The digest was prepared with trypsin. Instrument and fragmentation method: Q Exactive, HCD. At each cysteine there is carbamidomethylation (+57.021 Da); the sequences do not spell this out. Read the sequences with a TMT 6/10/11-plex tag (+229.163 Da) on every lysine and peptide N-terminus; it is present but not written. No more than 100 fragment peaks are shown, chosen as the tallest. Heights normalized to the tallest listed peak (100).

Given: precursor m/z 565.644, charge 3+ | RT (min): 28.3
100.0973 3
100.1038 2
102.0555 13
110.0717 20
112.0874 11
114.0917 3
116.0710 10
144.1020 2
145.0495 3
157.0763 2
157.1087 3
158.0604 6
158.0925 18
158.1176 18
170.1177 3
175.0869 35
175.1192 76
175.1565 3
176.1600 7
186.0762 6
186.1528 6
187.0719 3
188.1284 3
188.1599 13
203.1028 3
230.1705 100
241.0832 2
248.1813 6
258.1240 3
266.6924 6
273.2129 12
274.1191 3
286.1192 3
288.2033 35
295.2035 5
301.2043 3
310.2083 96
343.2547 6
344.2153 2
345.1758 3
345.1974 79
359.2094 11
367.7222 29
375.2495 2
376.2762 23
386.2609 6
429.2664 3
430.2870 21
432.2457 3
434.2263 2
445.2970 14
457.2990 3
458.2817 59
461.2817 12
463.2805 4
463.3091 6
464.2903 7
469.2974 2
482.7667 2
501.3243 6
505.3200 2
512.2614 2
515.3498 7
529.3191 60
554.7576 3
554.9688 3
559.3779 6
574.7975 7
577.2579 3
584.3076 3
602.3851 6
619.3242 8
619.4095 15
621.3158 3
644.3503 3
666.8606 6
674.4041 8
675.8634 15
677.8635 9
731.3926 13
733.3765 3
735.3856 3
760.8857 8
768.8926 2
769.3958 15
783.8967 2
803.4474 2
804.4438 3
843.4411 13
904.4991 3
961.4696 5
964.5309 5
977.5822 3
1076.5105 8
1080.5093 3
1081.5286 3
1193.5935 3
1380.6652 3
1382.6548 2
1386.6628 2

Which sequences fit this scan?
DIAW[Oxidation]TEDSKR, probability 90%

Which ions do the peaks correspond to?
102.06 E immonium, 112.09 R-NH3 immonium, 157.11 y1-H2O, 158.09 y1-NH3, 175.12 y1, 230.17 whole tag, 266.69 y2(2+), 274.12 int AW[Oxidation], 301.20 y3-H2O(2+), 310.21 y3(2+), 345.20 b1, 359.21 y4-NH3(2+), 367.72 y4(2+), 430.29 a2, 432.25 y5(2+), 445.30 int SK, 458.28 b2, 482.77 y6(2+), 501.32 a3, 515.35 y2-NH3, 529.32 b3, 574.80 y7-H2O(2+), 602.39 y3-NH3, 619.32 y8(2+), 619.41 y3, 666.86 y9-H2O(2+), 675.86 y9(2+), 731.39 b4, 964.53 y6, 1076.51 b7

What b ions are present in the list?
b1, b2, b3, b4 and b7.